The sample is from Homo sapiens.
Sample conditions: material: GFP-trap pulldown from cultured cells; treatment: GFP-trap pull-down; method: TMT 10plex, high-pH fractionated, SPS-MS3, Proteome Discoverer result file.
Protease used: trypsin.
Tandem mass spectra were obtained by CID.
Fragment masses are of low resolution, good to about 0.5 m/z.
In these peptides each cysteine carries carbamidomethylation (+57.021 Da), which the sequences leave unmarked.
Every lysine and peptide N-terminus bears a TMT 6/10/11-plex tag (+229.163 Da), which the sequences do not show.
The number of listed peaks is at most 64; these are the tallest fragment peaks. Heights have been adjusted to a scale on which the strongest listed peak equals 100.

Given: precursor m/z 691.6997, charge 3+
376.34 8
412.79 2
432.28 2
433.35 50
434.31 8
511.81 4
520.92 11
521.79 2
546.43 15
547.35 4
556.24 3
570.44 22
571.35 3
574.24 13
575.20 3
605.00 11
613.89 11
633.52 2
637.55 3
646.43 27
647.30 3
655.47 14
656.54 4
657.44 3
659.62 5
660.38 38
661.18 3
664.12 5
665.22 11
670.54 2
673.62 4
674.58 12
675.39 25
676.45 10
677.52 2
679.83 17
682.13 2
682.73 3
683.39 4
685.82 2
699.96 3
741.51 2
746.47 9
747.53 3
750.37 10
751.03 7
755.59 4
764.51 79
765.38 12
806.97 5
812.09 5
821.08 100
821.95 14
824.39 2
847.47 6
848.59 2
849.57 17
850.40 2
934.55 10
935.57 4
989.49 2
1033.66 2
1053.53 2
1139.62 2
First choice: DNDIHSEVSTAELGK
How sure: 99%
Modifications: only the fixed ones; Precursor mass error: -0.9 ppm; Cleavages seen: 10 of 14; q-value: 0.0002; Taxon: Homo sapiens
Ion assignments: y1 = 376.34, b5++ = 412.79, y2 = 433.35, y2 isotope = 434.31, b7++ = 520.92, y3 = 546.43, y3 isotope = 547.35, b3-H2O = 556.24, b8++ = 570.44, b3 = 574.24, b3 isotope = 575.20, b9-H2O++ = 605.00, b9++ = 613.89, b10-H2O++ = 655.47, y4 = 675.39, y4 isotope = 676.45, b11++ = 699.96, y5 = 746.47, y5 isotope = 747.53, y12++ = 750.37, b12++ = 764.51, b13++ = 821.08, b5 = 824.39, y6 = 847.47, y6 isotope = 848.59, b14++ = 849.57, y7 = 934.55, y7 isotope = 935.57, y8 = 1033.66, b8 = 1139.62